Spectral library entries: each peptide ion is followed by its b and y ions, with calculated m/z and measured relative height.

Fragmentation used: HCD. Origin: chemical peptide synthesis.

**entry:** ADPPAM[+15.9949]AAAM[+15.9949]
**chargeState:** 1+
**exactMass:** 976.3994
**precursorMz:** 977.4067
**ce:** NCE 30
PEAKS
166.053 → 37 "y1+"
237.090 → 62 "y2+"
284.124 → 49 "b3+"
308.127 → 37 "y3+"
381.177 → 74 "b4+"
526.200 → 49 "y5+"
597.237 → 37 "y6+"
599.249 → 148 "b6+"
670.286 → 197 "b7+"
694.290 → 62 "y7+"
741.324 → 308 "b8+"
791.343 → 999 "y8+"
812.361 → 222 "b9+"

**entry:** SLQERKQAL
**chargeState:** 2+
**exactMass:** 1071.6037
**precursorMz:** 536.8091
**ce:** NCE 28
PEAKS
132.102 → 200 "y1+"
201.123 → 480 "b2+"
203.139 → 210 "y2+"
329.182 → 100 "b3+"
331.198 → 120 "y3+"
372.722 → 60 "y6++"
435.743 → 999 "b7++"
436.751 → 659 "y7++"
458.225 → 120 "b4+"
471.262 → 879 "b8++"
493.293 → 360 "y8++"
614.326 → 160 "b5+"
615.394 → 300 "y5+"
742.421 → 659 "b6+"
744.436 → 460 "y6+"
870.479 → 230 "b7+"
872.495 → 949 "y7+"

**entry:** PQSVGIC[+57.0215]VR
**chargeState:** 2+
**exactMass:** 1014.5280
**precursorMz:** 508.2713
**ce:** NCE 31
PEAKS
175.119 → 60 "y1+"
226.119 → 360 "b2+"
313.151 → 120 "b3+"
412.219 → 30 "b4+"
434.218 → 80 "y3+"
459.745 → 10 "y8++"
547.302 → 40 "y4+"
604.324 → 300 "y5+"
703.392 → 170 "y6+"
790.424 → 999 "y7+"
918.483 → 260 "y8+"